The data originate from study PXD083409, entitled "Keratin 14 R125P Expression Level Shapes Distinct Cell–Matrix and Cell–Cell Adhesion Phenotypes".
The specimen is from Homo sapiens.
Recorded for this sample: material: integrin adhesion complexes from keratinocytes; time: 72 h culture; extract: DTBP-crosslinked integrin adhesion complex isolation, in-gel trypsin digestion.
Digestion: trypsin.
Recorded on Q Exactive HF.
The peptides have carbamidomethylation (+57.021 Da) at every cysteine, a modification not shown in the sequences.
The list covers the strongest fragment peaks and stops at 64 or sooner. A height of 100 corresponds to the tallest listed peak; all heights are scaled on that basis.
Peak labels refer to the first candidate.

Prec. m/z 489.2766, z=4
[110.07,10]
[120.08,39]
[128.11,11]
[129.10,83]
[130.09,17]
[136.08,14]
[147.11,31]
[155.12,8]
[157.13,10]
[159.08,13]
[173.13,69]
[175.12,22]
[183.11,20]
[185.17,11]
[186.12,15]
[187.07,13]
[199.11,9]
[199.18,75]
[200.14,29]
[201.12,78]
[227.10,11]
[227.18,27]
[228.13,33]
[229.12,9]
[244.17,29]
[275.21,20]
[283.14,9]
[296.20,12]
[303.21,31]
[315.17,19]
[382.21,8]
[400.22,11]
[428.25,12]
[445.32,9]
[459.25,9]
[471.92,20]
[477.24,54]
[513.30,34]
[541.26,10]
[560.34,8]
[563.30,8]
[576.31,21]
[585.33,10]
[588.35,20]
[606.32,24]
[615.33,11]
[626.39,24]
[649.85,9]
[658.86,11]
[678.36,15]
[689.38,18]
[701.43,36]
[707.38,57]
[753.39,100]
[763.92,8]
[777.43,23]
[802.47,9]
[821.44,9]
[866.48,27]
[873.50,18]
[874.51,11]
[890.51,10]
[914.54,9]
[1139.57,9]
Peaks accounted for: 175.12 = y1 +R; 303.21 = y2 +K; 588.35 = y5 +VAD; 701.43 = y6 +L; 914.54 = y8 +NV; 615.33 = y11++ +DAE; 400.22 = b4; 513.30 = b5 +I; 626.39 = b6 +I; 606.32 = y11-H2O++; 283.14 = b3-H2O; 382.21 = b4-H2O
Sequence: DGKVIIVDAENVLVADKR
ID confidence: 0.90
Modified residues: none
Chemical formula: C85H148N24O28
Share of listed intensity explained: 16%
Source protein: Divergent protein kinase domain 2A (DIPK2A, Q8NDZ4)
Protein's organism: Homo sapiens
Stretches of unproven order: D1-V4, D8-E10, N11-V12, V14-D16